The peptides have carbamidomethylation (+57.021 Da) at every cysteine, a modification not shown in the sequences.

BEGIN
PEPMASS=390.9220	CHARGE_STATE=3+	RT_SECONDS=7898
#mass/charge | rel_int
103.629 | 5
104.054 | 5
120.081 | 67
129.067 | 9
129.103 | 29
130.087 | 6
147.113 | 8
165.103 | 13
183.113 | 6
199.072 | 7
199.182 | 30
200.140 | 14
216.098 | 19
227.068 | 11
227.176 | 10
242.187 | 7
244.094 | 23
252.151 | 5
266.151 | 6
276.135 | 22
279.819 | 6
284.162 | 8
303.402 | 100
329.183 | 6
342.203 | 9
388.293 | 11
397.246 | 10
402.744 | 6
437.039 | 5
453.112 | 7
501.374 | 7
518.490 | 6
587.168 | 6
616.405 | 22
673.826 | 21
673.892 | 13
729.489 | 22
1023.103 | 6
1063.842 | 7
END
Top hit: TNLLLDLLKK [99%]
Modifications: none
Elemental formula: C54H99N13O15
Theoretical neutral mass: 1169.7384 Da
Explained intensity: 24%
Bond coverage: 7 of 9
From protein: NADP-retinol dehydrogenase (CG30491;CG30495, Q7JUS1)
Stretches of unproven order: T1-N2, L8-K9
Fragment matches:
129.103  y1-H2O
130.087  y1-NH3
147.113  y1
199.072  b2-NH3
216.098  b2
329.183  b3
388.293  y3
501.374  y4
616.405  y5
729.489  y6

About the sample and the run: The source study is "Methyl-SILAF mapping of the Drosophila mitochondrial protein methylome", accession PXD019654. Sample organism: Drosophila melanogaster. Protease for the digest: trypsin. Precursor fragmentation: HCD.